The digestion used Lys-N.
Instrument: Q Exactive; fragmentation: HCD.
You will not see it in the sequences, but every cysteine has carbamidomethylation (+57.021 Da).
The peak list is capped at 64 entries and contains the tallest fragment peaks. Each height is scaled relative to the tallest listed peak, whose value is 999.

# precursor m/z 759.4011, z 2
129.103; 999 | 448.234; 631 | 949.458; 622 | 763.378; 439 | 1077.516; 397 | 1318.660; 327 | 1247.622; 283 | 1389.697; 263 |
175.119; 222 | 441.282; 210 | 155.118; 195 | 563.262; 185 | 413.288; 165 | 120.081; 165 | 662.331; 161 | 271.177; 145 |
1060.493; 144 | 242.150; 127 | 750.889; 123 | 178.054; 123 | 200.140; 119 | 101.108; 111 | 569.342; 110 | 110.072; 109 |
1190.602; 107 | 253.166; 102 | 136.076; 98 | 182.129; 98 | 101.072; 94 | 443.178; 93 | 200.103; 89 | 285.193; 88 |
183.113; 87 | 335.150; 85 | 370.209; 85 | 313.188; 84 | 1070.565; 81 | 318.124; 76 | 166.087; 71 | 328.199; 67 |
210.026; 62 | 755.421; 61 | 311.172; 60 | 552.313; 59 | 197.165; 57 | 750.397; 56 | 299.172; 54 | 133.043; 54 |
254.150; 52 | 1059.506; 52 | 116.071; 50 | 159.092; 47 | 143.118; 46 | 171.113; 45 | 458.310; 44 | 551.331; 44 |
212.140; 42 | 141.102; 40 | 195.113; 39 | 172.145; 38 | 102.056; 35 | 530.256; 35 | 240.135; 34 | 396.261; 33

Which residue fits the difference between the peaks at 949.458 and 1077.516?
Gap 128.058: glutamine (Q), residue mass 128.059.

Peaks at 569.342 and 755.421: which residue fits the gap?
Observed 186.079, residue mass 186.079, matched to tryptophan (W).

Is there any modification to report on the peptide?
Nope.

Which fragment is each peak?
175.119  y1 +R
335.150  y2 +C
448.234  y3 +L
563.262  y4 +D
662.331  y5 +V
763.378  y6 +T
949.458  y7 +W
1077.516  y8 +Q
1190.602  y9 +L
1247.622  y10 +G
1318.660  y11 +A
1389.697  y12 +A
200.140  b2 +KA
271.177  b3 +A
328.199  b4 +G
441.282  b5 +L
569.342  b6 +Q
755.421  b7 +W
1070.565  b10 +TVD
318.124  y2-NH3
1059.506  y8-H2O
1060.493  y8-NH3
530.256  y8-H2O^2
182.129  b2-H2O
183.113  b2-NH3
253.166  b3-H2O
254.150  b3-NH3
311.172  b4-NH3
551.331  b6-H2O
552.313  b6-NH3
101.108  a1
172.145  a2
413.288  a5
750.397  p-H2O^2
750.889  p-NH3^2
143.118  int(GL-CO)
171.113  int(GL)
200.103  int(AAG)
242.150  int(LQ)
299.172  int(GLQ)
313.188  int(AAGL)
370.209  int(AGLQ)
101.072  imm(Q)
133.043  imm(C(cam))
159.092  imm(W)

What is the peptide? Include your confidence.
KAAGLQWTVDLCR
Conf.: 0.99

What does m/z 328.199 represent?
At m/z 328.199 the ion is b4, which denotes the first 4 residues (KAAG), charge 1+.

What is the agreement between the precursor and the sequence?
The calculated m/z is 759.3983, so the error is +3.7 ppm.

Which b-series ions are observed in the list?
b2, b3, b4, b5, b6, b7 and b10.

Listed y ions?
y1, y2, y3, y4, y5, y6, y7, y8, y9, y10, y11 and y12.